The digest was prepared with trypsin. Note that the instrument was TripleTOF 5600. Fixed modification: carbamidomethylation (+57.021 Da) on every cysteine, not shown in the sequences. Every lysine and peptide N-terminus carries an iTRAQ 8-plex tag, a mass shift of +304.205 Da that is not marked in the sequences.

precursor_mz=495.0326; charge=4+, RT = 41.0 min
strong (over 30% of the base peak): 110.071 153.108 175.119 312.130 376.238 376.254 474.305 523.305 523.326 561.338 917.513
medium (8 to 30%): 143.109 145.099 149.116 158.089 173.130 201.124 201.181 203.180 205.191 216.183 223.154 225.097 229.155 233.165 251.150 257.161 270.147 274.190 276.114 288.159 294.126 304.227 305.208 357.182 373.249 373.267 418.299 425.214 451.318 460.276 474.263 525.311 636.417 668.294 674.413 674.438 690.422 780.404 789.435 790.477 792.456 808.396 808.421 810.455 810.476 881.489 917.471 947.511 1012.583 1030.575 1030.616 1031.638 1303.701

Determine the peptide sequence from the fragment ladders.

Precursor neutral mass is 1976.101 Da (m/z 495.0326, charge state 4+).

y series, C-terminal residue first, counted from water plus a proton (19.018):
y1 175.119: +156.101 = R
y2 274.190: +99.071 = V
y3 373.249: +99.059 = V
y4 474.305: +101.056 = T
y5 561.338: +87.033 = S
y6 674.413: +113.075 = L/I
y7 789.435: +115.022 = D
y8 917.513: +128.078 = Q
What remains between the final y ion and the whole peptide (MH+)? 1059.60 = an open gap

b series, N-terminal residue first, counted from a proton (1.007):
b1 376.254: +375.247 = A with the terminal +304.21
b2 523.326: +147.072 = F
b? 810.476: +287.150 = a gap (could be M + R, in either order)
b? 1303.701: +493.225 = an open gap

From b 810.476, y 917.513 and the neutral mass: 250.13 = a gap (could be H + L/I, in either order)

Putting the steps together: AF[287.150][250.13]QDLSTVVR. This is not a full sequence. Each L may be isoleucine.

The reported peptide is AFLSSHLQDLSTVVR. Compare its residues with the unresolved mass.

LSS accounts for the 287.150 gap (calc. 287.148).
HL accounts for the 250.13 gap (calc. 250.143).
The peptide's calculated mass is 1976.100 Da.

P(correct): 0.99
Fragment annotation: 175.119 (y1 +R) | 274.190 (y2 +V) | 373.249 (y3 +V) | 474.305 (y4 +T) | 561.338 (y5 +S) | 674.413 (y6 +L) | 789.435 (y7 +D) | 917.513 (y8 +Q) | 1030.575 (y9 +L) | 376.254 (b1 +A) | 523.326 (b2 +F) | 810.476 (b5 +LSS) | 947.511 (b6 +H) | 474.263 (b6(2+)) | 1303.701 (b9 +LQD) | 257.161 (y2-NH3) | 1012.583 (y9-H2O) | 792.456 (b5-H2O) | 173.130 (int. LS-CO) | 201.124 (int. LS) | 223.154 (int. HL-CO) | 225.097 (int. SH) | 251.150 (int. HL) | 312.130 (int. SSH) | 425.214 (int. LSSH) | 110.071 (imm(H))